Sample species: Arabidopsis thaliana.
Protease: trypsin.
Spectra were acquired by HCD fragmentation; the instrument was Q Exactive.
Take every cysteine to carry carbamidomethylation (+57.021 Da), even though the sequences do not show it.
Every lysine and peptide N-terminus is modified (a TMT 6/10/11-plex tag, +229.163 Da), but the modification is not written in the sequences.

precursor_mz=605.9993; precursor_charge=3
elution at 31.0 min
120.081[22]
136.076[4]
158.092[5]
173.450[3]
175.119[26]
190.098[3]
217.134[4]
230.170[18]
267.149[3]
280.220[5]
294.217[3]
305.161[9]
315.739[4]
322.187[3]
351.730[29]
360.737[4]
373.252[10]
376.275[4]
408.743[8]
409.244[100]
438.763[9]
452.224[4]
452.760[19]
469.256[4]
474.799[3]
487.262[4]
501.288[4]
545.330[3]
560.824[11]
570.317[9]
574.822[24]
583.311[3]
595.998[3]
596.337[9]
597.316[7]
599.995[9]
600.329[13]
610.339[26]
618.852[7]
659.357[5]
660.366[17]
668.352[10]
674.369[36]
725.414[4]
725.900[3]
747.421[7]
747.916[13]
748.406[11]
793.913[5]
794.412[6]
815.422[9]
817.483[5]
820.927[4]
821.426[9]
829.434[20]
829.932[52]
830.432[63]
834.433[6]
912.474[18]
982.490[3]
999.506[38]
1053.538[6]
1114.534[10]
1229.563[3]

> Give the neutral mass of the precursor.
1814.976 Da, which is the difference m/z − 1.00728 multiplied by 3.

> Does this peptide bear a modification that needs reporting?
Nope.

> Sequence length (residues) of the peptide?
A total of 11 residues.

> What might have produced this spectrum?
KDDSPFAQFFR
Probability correct: 99%

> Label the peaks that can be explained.
* 409.24 = b3++
* 999.51 = y8
* 674.37 = b8++
* 351.73 = b2++
* 610.34 = b7++
* 175.12 = y1
* 574.82 = b6++
* 120.08 = imm F
* 452.76 = b4++
* 230.17 = intact tag
* 912.47 = y7
* 600.33 = precursor-NH3+++
* 1114.53 = y9
* 668.35 = y5
* 305.16 = y2-NH3
* 600.00 = precursor-H2O+++
* 815.42 = y6
* 597.32 = y4
* 817.48 = b3
* 158.09 = y1-NH3
* 469.26 = y3
* 501.29 = b5++
* 294.22 = b1++
* 322.19 = y2
* 1229.56 = y10

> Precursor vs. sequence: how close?
Using the theoretical m/z of 605.9980, one obtains an error of +2.2 ppm.